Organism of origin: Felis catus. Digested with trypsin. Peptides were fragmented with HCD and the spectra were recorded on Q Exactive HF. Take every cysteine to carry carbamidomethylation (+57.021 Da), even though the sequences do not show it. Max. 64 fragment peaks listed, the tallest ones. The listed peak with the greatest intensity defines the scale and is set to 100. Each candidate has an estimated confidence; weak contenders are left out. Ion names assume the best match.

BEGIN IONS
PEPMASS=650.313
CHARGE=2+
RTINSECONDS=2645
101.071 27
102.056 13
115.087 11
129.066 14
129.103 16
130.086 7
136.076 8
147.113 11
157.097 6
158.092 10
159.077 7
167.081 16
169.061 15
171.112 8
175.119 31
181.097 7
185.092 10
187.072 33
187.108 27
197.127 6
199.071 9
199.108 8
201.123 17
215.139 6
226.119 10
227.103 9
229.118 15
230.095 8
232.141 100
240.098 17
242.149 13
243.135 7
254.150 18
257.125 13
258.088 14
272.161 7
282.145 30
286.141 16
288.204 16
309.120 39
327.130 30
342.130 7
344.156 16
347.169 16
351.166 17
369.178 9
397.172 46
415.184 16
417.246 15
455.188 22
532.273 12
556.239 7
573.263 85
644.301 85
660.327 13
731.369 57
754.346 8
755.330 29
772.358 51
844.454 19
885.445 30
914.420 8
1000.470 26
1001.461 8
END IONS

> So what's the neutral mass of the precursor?
Neutral mass = 2 × (m/z − 1.00728) = 1298.611 Da.

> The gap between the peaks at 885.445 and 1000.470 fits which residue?
The residue matching the gap of 115.025 is aspartate (D), residue mass 115.027.

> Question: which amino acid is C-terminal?
Residue: arginine (R).

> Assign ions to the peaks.
mz,ion
101.07,immonium Q
102.06,a1
158.09,y1-NH3
159.08,a2
169.06,b2-H2O
171.11,GL internal
175.12,y1
187.07,b2
199.11,PE-CO internal
201.12,LD-CO internal
227.10,PE internal
229.12,LD internal
232.14,y2
242.15,LQ internal
272.16,a3
282.15,b3-H2O
286.14,GLD internal
342.13,PED internal
347.17,y3
397.17,b4-H2O
415.18,b4
556.24,y5-NH3
573.26,y5
644.30,y6
754.35,y7-H2O
755.33,y7-NH3
772.36,y7
885.45,y8
1000.47,y9

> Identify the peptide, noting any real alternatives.
EGLDLQAPEDGR (confidence 0.99)

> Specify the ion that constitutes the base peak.
The annotation at m/z 232.141 is y2, which stands for the last 2 residues (GR), charge 1+.

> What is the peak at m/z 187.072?
m/z 187.072 = b2; the first 2 residues (EG), charge 1+.

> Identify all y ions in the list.
y1, y2, y3, y5, y6, y7, y8 and y9.